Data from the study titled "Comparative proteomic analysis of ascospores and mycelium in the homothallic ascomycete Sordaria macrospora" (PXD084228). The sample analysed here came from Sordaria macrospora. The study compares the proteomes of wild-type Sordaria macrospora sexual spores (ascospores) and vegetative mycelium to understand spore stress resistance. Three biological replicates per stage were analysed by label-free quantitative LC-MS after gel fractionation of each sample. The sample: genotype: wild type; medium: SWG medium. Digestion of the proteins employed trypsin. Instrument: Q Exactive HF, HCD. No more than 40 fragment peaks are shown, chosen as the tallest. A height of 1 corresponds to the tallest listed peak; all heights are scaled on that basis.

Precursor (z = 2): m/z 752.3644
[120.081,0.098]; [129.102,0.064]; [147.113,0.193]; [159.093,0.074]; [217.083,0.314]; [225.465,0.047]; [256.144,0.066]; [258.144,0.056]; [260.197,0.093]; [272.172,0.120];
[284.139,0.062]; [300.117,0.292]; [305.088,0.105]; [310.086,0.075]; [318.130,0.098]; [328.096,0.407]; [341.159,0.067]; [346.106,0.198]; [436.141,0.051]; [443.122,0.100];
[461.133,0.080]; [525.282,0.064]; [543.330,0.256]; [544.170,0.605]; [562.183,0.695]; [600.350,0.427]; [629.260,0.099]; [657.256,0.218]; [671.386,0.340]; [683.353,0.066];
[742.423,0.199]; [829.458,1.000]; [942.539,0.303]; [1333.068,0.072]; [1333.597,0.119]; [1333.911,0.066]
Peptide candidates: {"C(+39.99)TTDTISAAGPWLK": "70%", "something else": "30%"}
Observed mass: 1502.714 Da
Annotation:
y1 147.113
y2 260.197
y4 543.330
y5 600.350
y6 671.386
y7 742.423
y8 829.458
y9 942.539
b3 346.106
b4 461.133
b5 562.183
y1-H2O 129.102
b3-H2O 328.096
b4-H2O 443.122
b5-H2O 544.170
b6-H2O 657.256
internal TD 217.083
internal PW-CO 256.144
internal PW 284.139
internal TTD-H2O 300.117
internal TTD 318.130
internal GPW 341.159
imm. W 159.093